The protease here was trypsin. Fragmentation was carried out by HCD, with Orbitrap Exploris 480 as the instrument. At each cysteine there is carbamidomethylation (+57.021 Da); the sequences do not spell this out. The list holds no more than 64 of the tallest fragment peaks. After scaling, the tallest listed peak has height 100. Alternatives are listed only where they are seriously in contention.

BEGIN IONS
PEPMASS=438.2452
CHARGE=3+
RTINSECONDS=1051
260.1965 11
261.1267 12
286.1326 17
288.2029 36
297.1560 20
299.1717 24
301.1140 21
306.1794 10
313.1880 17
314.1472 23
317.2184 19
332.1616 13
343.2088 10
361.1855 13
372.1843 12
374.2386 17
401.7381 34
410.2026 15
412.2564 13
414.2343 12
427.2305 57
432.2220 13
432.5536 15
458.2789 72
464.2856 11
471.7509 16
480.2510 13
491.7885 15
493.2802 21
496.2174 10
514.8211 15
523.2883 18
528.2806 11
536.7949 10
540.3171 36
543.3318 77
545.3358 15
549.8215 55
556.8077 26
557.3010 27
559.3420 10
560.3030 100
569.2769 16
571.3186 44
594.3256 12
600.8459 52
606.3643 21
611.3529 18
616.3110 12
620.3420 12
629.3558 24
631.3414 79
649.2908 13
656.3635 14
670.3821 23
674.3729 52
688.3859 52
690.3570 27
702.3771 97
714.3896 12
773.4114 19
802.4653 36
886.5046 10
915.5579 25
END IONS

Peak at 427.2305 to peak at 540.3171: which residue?
They sit 113.0866 apart, and that matches leucine or isoleucine (L/I) (residue mass 113.0841).

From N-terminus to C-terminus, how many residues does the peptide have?
13 residues.

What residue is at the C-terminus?
Lysine, symbol K.

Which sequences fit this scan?
LNAQLAAAGENIK
Confidence: very strong, 99%
Runners-up: -

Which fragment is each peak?
260.20  y2
299.17  b3
301.11  int. GEN
313.19  int. AQL
314.15  int. NAQ
374.24  y3
410.20  b4-NH3
427.23  b4
523.29  b5-NH3
540.32  b5
560.30  y5
594.33  b6-NH3
611.35  b6
631.34  y6
702.38  y7
773.41  y8
886.50  y9

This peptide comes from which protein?
Dihydrolipoamide acetyltransferase component of pyruvate dehydrogenase complex (Q9X6X2), residues 227 to 239.

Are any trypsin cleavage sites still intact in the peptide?
None.